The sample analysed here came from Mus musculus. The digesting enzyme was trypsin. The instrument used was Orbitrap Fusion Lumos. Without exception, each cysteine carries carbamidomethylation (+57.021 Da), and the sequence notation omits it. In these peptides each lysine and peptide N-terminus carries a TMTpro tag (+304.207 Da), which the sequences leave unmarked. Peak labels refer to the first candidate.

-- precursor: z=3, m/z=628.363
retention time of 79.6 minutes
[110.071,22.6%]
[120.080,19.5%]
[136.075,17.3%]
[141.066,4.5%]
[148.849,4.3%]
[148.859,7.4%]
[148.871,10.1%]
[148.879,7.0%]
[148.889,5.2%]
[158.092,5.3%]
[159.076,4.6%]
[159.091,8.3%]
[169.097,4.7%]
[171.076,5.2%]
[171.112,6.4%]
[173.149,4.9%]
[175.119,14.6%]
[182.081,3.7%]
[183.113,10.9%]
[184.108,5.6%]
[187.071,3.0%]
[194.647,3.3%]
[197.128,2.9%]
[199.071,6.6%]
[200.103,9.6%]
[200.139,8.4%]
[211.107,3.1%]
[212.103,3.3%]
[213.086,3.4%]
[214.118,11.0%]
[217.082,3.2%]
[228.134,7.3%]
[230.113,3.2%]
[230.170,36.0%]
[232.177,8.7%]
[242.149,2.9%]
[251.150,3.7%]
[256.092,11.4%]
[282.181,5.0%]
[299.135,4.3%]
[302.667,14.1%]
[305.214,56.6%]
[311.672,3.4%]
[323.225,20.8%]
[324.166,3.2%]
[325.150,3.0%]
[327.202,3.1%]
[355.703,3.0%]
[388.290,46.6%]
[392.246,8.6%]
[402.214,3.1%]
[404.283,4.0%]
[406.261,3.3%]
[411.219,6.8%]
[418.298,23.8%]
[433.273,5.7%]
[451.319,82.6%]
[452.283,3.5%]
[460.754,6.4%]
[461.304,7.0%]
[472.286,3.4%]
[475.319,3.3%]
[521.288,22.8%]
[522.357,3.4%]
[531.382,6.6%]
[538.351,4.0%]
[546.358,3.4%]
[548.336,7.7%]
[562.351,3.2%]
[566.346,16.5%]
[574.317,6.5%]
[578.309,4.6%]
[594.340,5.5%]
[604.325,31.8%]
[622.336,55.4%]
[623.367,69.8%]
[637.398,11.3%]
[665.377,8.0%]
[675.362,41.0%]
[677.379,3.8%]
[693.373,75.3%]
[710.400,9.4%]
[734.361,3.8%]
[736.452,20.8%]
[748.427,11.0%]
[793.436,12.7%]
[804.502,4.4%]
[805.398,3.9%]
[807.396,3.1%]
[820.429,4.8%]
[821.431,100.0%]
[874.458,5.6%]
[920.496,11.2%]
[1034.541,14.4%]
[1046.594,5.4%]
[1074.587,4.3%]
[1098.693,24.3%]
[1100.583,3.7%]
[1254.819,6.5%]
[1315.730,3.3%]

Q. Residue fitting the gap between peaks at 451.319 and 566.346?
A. Subtraction gives 115.027, which matches the residue mass of aspartate (D) (115.027).

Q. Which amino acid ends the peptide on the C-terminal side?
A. Lysine (K)

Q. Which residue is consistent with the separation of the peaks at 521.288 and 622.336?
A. The spacing comes out at 101.048. That corresponds to threonine (T), residue mass 101.048.

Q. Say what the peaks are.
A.
* 451.319 = y1 +K
* 566.346 = y2 +D
* 623.367 = y3 +G
* 736.452 = y4 +L
* 392.246 = b1 +S
* 521.288 = b2 +E
* 622.336 = b3 +T
* 693.373 = b4 +A
* 821.431 = b5 +Q
* 920.496 = b6 +V
* 1034.541 = b7 +N
* 548.336 = y2-H2O
* 604.325 = b3-H2O
* 675.362 = b4-H2O
* 594.340 = a3
* 665.377 = a4
* 793.436 = a5
* 171.112 = int LG
* 200.103 = int AQ
* 200.139 = int QV-CO
* 214.118 = int VN
* 228.134 = int QV
* 327.202 = int VNL
* 305.214 = cleaved tag

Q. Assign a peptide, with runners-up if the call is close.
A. SETAQVNLLGDK 99%

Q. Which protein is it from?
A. Peptide-N(4)-(N-acetyl-beta-glucosaminyl)asparagine amidase (Ngly1, Q9JI78), residues 584 to 595.

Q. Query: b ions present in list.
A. b1, b2, b3, b4, b5, b6 and b7.

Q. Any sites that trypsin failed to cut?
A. No site was missed.